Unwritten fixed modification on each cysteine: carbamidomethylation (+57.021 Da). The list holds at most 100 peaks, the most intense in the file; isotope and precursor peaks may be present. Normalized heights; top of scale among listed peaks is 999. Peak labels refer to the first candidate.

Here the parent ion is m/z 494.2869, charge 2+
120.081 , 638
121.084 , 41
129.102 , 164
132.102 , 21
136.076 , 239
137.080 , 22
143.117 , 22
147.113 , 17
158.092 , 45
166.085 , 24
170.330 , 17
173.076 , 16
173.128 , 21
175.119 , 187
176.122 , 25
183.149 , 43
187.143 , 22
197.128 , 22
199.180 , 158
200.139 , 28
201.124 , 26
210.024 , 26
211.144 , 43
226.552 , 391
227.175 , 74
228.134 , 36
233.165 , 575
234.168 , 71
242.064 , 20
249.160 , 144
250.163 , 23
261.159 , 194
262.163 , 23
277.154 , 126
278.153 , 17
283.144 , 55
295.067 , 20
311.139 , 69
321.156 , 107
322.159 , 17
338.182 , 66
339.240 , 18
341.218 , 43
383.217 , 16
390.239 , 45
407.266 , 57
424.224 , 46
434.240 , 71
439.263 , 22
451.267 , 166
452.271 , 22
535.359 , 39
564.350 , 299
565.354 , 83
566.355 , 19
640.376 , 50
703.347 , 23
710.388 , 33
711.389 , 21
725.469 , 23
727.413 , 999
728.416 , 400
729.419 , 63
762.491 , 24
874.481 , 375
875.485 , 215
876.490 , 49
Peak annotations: 175.119 -> y1, 338.182 -> y2, 451.267 -> y3, 564.350 -> y4, 727.413 -> y5, 874.481 -> y6, 261.159 -> b2, 424.224 -> b3, 158.092 -> y1-NH3, 321.156 -> y2-NH3, 434.240 -> y3-NH3, 710.388 -> y5-NH3, 233.165 -> a2, 199.180 -> int. IL-CO, 227.175 -> int. IL, 249.160 -> int. YI-CO, 277.154 -> int. YI, 283.144 -> int. FY-CO, 311.139 -> int. FY, 390.239 -> int. YIL, 120.081 -> Imm-F, 136.076 -> Imm-Y, 121.084 -> Imm-F iso1, 137.080 -> Imm-Y iso1, 176.122 -> y1 iso1, 234.168 -> a2 iso1, 250.163 -> int. YI-CO iso1, 262.163 -> b2 iso1, 322.159 -> y2-NH3 iso1, 452.271 -> y3 iso1, 565.354 -> y4 iso1, 566.355 -> y4 iso2, 711.389 -> y5-NH3 iso1, 728.416 -> y5 iso1, 729.419 -> y5 iso2, 875.485 -> y6 iso1, 876.490 -> y6 iso2
Candidate: IFYILYR (confidence 0.99)
Mods: none
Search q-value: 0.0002
Protein's organism: Fervidobacterium pennivorans
Observed mass: 986.559 Da

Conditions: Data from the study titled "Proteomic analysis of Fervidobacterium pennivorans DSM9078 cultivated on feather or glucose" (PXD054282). The sample was sourced from Fervidobacterium pennivorans DSM 9078. Conditions of this sample: strain: DSM 9078; genome: CP003260. The enzyme used for digestion was trypsin. The measurements were made on Orbitrap Exploris 480.